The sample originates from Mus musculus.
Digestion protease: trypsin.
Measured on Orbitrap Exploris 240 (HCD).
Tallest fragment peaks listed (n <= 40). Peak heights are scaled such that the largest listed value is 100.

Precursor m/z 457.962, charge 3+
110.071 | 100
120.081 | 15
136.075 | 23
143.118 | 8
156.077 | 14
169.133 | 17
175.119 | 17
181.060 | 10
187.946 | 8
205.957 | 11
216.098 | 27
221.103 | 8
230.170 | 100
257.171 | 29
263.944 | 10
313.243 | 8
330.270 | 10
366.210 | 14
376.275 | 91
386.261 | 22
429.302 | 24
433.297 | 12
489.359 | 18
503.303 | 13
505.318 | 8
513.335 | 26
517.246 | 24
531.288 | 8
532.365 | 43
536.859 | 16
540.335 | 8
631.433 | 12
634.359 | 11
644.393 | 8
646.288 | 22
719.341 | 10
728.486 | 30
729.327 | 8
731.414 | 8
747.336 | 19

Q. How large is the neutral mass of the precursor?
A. 1370.864 Da, where the mass equals 3 times (m/z − 1.00728).

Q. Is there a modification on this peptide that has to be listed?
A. Yes, this peptide has a TMT 6/10/11-plex tag on K4 and a TMT 6/10/11-plex tag on K9.

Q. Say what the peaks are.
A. {"intact tag": 230.170, "y1": 376.275, "y3": 532.365, "y5": 728.486, "b2": 216.098, "y4": 631.433, "b4": 644.393}

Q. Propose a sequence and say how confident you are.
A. SQAK(tmt)PVGVK(tmt) - 0.99

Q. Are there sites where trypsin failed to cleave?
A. There are none.